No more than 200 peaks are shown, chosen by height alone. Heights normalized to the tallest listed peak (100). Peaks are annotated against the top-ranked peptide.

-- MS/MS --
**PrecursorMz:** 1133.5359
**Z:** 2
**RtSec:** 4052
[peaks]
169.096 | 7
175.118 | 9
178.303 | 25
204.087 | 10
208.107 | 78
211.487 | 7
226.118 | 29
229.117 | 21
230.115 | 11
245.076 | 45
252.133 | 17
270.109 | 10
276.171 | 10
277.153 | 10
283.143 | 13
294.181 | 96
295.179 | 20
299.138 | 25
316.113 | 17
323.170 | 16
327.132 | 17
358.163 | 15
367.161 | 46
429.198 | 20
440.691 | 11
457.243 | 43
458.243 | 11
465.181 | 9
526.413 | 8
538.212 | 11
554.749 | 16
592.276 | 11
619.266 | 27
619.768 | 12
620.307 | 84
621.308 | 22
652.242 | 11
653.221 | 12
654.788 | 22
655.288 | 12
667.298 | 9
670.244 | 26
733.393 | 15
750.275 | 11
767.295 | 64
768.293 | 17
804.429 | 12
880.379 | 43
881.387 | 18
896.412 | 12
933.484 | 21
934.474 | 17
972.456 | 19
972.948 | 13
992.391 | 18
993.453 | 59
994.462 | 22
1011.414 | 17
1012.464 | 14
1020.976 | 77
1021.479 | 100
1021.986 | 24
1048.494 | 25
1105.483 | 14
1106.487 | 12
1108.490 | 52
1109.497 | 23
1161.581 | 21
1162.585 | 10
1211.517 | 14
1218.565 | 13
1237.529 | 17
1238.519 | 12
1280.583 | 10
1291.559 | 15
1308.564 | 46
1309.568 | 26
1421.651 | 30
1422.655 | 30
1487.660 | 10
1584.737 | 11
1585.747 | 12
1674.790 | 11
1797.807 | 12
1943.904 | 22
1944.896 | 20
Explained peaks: 294.18 y2, 457.24 y3, 620.31 y4, 733.39 y5, 804.43 y6, 933.48 y7, 1048.49 y8, 1161.58 y9, 1674.79 y14, 1943.90 y17, 972.46 y17²⁺, 1020.98 y18²⁺, 226.12 b3, 323.17 b4, 592.28 b7, 992.39 b11, 1105.48 b12, 1218.57 b13, 276.17 y2-H2O, 277.15 y2-NH3, 1012.46 y18-NH3²⁺, 208.11 b3-H2O, 169.10 internal PA, 229.12 internal DI, 245.08 internal DE, 252.13 internal PPG, 270.11 internal PGD, 299.14 internal YY-CO, 316.11 internal DEA, 327.13 internal YY, 367.16 internal PPGD, 429.20 internal IDEA, 458.24 y3 isotope, 621.31 y4 isotope, 1021.48 y18²⁺ isotope, 1021.99 y18²⁺ 2nd isotope, 1106.49 b12 isotope, 1162.59 y9 isotope, 1944.90 y17 isotope
Best candidate: GPAPPGDGNNDIIDEAIYYFK
Conf.: secure
Mods: none | Calculated monoisotopic mass: 2265.0590 Da | Precursor mass error: -0.8 ppm | Bonds covered: 12 of 20 | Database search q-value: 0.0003

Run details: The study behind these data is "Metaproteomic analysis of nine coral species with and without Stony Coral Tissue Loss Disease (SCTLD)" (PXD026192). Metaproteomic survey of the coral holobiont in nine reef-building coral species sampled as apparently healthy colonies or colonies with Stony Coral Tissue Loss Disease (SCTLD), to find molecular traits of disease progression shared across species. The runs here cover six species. Sample details: organism: Dichocoenia stokesii; material: coral nubbin (tissue with skeleton). Peptides were produced with trypsin as the protease. The instrument used was Orbitrap Fusion Lumos.